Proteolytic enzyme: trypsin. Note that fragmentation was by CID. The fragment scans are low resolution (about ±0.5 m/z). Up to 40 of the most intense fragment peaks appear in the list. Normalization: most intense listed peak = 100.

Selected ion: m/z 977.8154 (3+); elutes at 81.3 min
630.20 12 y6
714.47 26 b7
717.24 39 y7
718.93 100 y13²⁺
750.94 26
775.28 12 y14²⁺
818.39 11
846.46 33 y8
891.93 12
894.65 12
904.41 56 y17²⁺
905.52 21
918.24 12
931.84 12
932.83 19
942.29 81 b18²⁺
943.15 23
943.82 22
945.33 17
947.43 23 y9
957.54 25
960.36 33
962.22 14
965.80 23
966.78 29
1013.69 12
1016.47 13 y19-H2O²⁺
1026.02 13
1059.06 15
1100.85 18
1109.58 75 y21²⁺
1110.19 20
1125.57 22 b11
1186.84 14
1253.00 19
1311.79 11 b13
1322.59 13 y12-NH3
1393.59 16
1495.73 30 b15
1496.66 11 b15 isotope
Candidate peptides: {"SIITGELPAGWADALPQYTTESPADATR": 0.90}
Molecular formula: C129H199N33O45
Theoretical neutral mass: 2930.4298 Da
Share of listed intensity explained: 56%
Neutral mass: 2930.424 Da
Residues whose order the peaks leave open: S1-L7, P8-W11, A12-D13, P16-Y18, P23-R28